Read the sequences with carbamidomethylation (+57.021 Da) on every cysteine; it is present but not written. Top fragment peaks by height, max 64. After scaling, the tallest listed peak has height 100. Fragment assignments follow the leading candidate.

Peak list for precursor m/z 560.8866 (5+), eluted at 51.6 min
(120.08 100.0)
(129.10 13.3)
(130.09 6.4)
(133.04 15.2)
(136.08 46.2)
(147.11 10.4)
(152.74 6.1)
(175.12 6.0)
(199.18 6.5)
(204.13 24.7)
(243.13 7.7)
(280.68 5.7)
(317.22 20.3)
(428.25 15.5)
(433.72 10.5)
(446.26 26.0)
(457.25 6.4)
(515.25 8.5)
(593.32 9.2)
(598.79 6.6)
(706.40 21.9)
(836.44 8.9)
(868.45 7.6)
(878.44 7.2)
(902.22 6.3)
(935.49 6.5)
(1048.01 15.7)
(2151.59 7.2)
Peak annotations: y1 +K 147.11, y2 +G 204.13, y3 +L 317.22, y4 +E 446.26, y8 935.49, b6 593.32, b7 +I 706.40, b8^2 +C 433.72, b9^2 +Y 515.25, b19^2 1048.01, y1-18 129.10, y1-17 130.09, y4-18 428.25, int. LE 243.13, imm. F 120.08, imm. C(cam) 133.04, imm. Y 136.08
Top candidate: KHAQGAICYTTSPVHTLDNFLELGK
Confidence: 90%
Chemical formula: C124H194N34O38S
Calculated mass: 2799.4014 Da
Bond coverage: 10 of 24
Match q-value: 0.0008
Protein: Oxaloacetate decarboxylase alpha subunit (lpg0466, Q5ZYA6)
Measured neutral mass: 2799.397 Da

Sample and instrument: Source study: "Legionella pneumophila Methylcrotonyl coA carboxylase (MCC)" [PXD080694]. The study's record names Legionella pneumophila subsp. pneumophila and Legionella pneumophila subsp. pneumophila str. Philadelphia 1. Sample conditions: strain: Philadelphia 1 (ATCC 33152); extract: StrepXT affinity purification, SDS-PAGE gel band. Proteolytic enzyme: trypsin. MS instrument: Orbitrap Exploris 240.